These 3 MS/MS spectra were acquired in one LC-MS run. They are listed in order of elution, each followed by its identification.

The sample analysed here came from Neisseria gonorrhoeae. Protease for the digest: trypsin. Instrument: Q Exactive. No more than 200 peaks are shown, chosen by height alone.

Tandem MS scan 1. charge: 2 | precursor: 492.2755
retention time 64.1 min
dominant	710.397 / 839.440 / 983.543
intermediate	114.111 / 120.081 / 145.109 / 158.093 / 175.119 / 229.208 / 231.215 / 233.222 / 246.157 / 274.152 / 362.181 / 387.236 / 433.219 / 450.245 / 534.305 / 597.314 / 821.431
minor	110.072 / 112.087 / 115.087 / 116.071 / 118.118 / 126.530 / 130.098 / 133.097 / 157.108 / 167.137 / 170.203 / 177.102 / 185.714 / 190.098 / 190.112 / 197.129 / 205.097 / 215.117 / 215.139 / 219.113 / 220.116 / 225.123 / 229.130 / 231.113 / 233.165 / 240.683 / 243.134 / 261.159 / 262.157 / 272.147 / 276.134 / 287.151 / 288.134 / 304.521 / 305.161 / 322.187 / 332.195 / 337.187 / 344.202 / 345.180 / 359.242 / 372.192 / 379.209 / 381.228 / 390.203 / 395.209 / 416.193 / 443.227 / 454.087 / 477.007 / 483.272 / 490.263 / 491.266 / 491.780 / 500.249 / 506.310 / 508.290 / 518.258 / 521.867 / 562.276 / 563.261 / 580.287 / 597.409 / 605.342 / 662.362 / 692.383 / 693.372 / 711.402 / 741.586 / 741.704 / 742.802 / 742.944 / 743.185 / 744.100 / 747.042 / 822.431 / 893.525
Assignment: [iTRAQ4plex]-ELFAGFR (near certain, 99%)
Theoretical neutral mass: 982.5358 Da
Share of listed intensity explained: 60%
Marked peaks: [(112.09, "immonium R-NH3"), (114.11, "reporter ion"), (120.08, "immonium F"), (145.11, "cleaved tag"), (157.11, "y1-H2O"), (158.09, "y1-NH3"), (175.12, "y1"), (177.10, "internal GF-CO"), (205.10, "internal GF"), (219.11, "internal FA"), (220.12, "internal FA M+1"), (233.17, "internal LF-CO"), (246.16, "a1"), (261.16, "internal LF"), (274.15, "b1"), (276.13, "internal FAG"), (305.16, "y2-NH3"), (322.19, "y2"), (332.20, "internal LFA"), (359.24, "a2"), (362.18, "y3-NH3"), (379.21, "y3"), (387.24, "b2"), (433.22, "y4-NH3"), (450.25, "y4"), (483.27, "p-H2O++"), (506.31, "a3"), (534.31, "b3"), (580.29, "y5-NH3"), (597.31, "y5"), (605.34, "b4"), (662.36, "b5"), (693.37, "y6-NH3"), (710.40, "y6"), (711.40, "y6 M+1"), (983.54, "p")]

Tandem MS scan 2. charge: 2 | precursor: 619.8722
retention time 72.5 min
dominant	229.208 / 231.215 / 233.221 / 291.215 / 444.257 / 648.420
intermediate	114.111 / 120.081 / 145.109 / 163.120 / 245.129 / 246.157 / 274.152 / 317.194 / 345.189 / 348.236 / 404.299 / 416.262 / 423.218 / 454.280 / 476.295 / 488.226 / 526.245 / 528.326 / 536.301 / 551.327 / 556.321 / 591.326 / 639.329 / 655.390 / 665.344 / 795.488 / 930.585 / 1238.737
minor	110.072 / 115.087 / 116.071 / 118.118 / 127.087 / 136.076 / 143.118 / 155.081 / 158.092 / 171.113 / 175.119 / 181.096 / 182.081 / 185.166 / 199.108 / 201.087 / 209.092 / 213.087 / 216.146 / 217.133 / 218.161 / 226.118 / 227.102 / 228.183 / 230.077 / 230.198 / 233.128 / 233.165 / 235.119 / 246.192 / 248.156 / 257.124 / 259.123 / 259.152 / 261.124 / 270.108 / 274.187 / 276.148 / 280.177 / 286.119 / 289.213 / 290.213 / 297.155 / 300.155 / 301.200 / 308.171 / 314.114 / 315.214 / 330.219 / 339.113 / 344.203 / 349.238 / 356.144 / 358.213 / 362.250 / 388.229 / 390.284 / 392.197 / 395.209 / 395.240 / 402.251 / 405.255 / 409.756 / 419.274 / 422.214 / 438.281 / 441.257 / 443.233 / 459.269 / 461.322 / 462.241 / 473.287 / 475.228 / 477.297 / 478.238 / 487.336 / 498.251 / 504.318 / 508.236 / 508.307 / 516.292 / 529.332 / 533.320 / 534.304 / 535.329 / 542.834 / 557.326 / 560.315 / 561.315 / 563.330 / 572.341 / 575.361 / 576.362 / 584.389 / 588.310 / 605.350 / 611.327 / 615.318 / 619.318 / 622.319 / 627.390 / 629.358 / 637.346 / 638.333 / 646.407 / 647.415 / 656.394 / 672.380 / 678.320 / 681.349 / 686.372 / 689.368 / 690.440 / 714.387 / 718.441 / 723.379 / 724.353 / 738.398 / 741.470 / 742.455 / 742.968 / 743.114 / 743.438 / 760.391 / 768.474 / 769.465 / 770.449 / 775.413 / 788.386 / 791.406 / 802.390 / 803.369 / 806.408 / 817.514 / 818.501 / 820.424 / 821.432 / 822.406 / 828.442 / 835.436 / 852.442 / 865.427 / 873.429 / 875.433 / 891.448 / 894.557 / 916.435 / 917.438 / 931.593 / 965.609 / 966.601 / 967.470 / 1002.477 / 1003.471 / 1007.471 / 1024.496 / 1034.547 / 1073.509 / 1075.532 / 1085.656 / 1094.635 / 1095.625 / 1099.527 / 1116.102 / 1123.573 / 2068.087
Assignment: [iTRAQ4plex]-EAVFPFIK[iTRAQ4plex] (near certain, 99%)
Theoretical neutral mass: 1237.7314 Da
Share of listed intensity explained: 32%
Protein's organism: Neisseria gonorrhoeae
Marked peaks: [(114.11, "reporter ion"), (120.08, "immonium F"), (145.11, "cleaved tag"), (246.16, "a1"), (274.15, "b1"), (274.19, "y1-NH3"), (291.22, "y1"), (317.19, "a2"), (345.19, "b2"), (358.21, "internal PFI"), (392.20, "internal FPF"), (404.30, "y2"), (416.26, "a3"), (444.26, "b3"), (563.33, "a4"), (591.33, "b4"), (648.42, "y4"), (795.49, "y5"), (894.56, "y6"), (1238.74, "p")]

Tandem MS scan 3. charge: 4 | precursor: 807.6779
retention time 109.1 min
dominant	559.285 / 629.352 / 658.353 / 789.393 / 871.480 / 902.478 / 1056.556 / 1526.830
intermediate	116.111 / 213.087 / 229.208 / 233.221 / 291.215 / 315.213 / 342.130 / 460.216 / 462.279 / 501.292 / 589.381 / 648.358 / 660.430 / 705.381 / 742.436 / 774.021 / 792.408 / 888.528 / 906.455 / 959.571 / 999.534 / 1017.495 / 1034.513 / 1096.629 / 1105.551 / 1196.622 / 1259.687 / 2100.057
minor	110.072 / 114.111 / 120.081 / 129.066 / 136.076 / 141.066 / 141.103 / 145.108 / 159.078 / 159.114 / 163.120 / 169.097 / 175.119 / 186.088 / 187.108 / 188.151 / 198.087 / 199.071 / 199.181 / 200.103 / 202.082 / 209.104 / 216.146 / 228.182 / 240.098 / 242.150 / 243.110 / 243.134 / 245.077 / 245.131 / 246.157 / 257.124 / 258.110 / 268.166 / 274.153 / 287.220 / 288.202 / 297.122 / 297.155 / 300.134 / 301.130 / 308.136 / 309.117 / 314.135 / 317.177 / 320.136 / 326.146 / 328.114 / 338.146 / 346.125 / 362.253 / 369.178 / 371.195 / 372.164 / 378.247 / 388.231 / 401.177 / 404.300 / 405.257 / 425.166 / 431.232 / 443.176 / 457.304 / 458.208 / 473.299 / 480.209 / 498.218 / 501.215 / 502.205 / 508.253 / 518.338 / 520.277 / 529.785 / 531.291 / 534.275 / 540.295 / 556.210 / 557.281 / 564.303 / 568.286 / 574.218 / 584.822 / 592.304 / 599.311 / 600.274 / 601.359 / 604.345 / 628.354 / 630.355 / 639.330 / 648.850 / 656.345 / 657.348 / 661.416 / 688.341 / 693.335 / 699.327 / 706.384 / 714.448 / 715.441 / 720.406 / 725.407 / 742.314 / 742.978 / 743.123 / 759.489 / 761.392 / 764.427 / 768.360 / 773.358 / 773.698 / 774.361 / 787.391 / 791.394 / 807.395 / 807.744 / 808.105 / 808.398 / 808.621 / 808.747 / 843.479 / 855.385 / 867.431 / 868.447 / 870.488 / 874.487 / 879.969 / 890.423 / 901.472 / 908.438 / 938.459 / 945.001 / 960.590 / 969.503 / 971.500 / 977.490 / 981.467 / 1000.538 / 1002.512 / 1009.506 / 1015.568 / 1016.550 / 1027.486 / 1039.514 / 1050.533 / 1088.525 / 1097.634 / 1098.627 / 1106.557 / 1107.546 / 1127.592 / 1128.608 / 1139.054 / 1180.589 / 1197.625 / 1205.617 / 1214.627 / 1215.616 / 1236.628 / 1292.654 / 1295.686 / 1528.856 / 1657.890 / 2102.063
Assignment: [iTRAQ4plex]-EADVVMLLLPDETMPAVYHAEVAANLK[iTRAQ4plex] (near certain, 99%)
Theoretical neutral mass: 3226.6861 Da
Share of listed intensity explained: 43%
Protein's organism: Neisseria gonorrhoeae
Marked peaks: [(110.07, "immonium H"), (114.11, "reporter ion"), (116.11, "reporter ion"), (136.08, "immonium Y"), (141.10, "internal PA-CO"), (145.11, "cleaved tag"), (169.10, "internal PA"), (186.09, "internal AN"), (209.10, "internal HA"), (213.09, "internal PD"), (242.15, "internal VAA"), (245.08, "internal DE"), (245.13, "internal ML"), (246.16, "a1"), (257.12, "internal AAN"), (268.17, "internal PAV"), (274.15, "b1"), (291.22, "y1"), (301.13, "internal YH"), (320.14, "internal HAE-H2O"), (328.11, "internal DET-H2O"), (338.15, "internal HAE"), (342.13, "internal PDE"), (346.13, "internal DET"), (371.20, "internal AEVA"), (372.16, "internal YHA"), (404.30, "y2"), (431.23, "internal PAVY"), (443.18, "internal PDET"), (460.22, "b3"), (518.34, "y3"), (531.29, "a4"), (559.29, "b4"), (568.29, "internal PAVYH"), (574.22, "internal PDETM"), (589.38, "y4"), (630.36, "a5"), (639.33, "internal PAVYHA"), (658.35, "b5"), (759.49, "y6"), (789.39, "b6"), (874.49, "a7"), (879.97, "y15++"), (888.53, "y7"), (902.48, "b7"), (959.57, "y8"), (1015.57, "b8"), (1050.53, "y18++"), (1096.63, "y9"), (1097.63, "y9 M+1"), (1259.69, "y10"), (1657.89, "y14"), (2100.06, "y18")]
Further peaks fit a co-eluting peptide: [iTRAQ4plex]-AVWQLEQGASVAGANSGWGNK[iTRAQ4plex], charge 3, m/z 806.75; its peaks: b2 315.21, y2 405.26, y3 462.28, b3 501.29, b4 629.35, y4 648.36, y5 705.38, b5 742.44, y6 792.41, b6 871.48, y7 906.46, y8 977.49, b7 999.53, y9 1034.51, b8 1056.56, y10 1105.55, b9 1127.59, b10 1214.63